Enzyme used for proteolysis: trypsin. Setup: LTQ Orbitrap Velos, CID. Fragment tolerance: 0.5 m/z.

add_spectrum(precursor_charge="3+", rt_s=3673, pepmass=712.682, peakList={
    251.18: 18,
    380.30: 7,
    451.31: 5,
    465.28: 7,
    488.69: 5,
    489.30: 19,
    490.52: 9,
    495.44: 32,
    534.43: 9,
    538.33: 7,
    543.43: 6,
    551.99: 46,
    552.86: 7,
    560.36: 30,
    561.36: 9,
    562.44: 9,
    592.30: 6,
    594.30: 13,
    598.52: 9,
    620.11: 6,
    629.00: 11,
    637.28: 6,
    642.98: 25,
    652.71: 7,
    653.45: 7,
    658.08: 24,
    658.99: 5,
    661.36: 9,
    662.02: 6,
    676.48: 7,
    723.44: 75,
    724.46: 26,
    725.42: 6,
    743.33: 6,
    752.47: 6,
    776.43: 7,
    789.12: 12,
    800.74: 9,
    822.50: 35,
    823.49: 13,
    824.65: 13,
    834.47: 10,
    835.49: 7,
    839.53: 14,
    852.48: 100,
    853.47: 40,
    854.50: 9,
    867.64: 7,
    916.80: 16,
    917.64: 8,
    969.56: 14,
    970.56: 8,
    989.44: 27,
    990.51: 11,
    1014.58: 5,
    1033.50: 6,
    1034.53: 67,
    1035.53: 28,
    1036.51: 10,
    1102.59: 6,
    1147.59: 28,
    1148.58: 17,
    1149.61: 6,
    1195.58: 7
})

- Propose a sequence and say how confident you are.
    [+304.2054]-C[+57.0215]EDLPDLHEYASINR (99%)

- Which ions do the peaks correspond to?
  - 465.28: b1
- 489.30: y4
- 495.44: y8²⁺
- 551.99: y9²⁺
- 560.36: y5
- 561.36: y5 iso1
- 594.30: b2
- 642.98: b8²⁺
- 658.08: y11²⁺
- 723.44: y6
- 724.46: y6 iso1
- 789.12: b10²⁺
- 822.50: b4
- 823.49: b4 iso1
- 834.47: y7-H2O
- 852.48: y7
- 853.47: y7 iso1
- 989.44: y8
- 990.51: y8 iso1
- 1034.53: b6
- 1035.53: b6 iso1
- 1102.59: y9
- 1147.59: b7
- 1148.58: b7 iso1

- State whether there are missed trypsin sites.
  The peptide contains none.

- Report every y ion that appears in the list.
  y4, y5, y6, y7, y8, y9 and y11.

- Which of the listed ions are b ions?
  b1, b2, b4, b6, b7, b8 and b10.